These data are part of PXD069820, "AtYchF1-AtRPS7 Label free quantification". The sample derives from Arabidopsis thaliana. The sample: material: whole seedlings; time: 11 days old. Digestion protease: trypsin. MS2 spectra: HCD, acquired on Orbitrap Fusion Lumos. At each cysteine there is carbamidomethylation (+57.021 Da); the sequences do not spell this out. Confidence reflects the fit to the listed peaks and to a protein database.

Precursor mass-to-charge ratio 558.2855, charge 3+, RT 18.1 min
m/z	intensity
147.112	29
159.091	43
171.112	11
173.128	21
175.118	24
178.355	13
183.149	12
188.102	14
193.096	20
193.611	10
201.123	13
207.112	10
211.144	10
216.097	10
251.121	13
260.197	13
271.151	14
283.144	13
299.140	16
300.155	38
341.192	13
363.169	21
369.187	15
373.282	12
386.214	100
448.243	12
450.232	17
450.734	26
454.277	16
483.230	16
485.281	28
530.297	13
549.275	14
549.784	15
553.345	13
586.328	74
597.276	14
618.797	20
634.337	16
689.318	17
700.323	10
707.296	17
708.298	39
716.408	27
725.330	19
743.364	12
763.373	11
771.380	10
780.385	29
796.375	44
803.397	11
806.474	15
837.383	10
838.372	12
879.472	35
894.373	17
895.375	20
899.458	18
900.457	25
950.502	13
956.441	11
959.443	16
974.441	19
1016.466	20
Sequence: IGQSEKEDSLTVPNR [90%]
Calculated monoisotopic mass: 1671.8428 Da
Mass error: -4.8 ppm
Cleavages seen: 7 of 14
Residues the ladder does not order: Q3-S9, P13-N14
Annotation: 171.112 [b2], 175.118 [y1], 193.611 [y3++], 271.151 [y2-H2O], 369.187 [y3-NH3], 386.214 [y3], 485.281 [y4], 586.328 [y5], 743.364 [y13-NH3++], 771.380 [y14-H2O++], 780.385 [y14++], 974.441 [b9]